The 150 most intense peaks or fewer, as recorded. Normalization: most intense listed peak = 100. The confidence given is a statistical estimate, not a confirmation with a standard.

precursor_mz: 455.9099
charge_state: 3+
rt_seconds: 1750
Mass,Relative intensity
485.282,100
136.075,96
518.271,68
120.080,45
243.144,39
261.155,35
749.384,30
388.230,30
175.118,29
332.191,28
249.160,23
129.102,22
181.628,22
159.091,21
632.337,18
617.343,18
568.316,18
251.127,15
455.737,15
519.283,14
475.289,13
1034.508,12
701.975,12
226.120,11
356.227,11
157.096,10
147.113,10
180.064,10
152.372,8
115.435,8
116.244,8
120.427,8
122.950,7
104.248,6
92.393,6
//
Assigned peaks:
  147.113 y1 +K
  261.155 y2 +N
  332.191 y3 +A
  518.271 y4 +W
  617.343 y5 +V
  356.227 b3 +KQV
  243.144 b4++ +E
  749.384 b6 +TY
  1034.508 b8 +VW
  129.102 y1-H2O
  251.127 y4-NH3++
  120.080 b2-H2O++
  568.316 b5-H2O
  136.075 imm Y
  159.091 imm W
Interpretation: KQVETYVWANK [99%]
Modifications: none
Precursor error: -0.7 ppm
Backbone bonds with an ion: 7 of 10
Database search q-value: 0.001
Order not fixed by the main ion series: K1-V3, T5-Y6

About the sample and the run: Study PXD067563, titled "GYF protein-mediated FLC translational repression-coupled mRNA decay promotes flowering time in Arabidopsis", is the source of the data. The sample was obtained from Arabidopsis thaliana. Sample details: material: seedlings; time: 1 week old; genotype: wild type; treatment: GFP-Trap pull-down; extract: GFP-Trap immunoprecipitate, on-bead digest. Protease: trypsin. Fragmentation by HCD; spectra measured on Orbitrap Eclipse.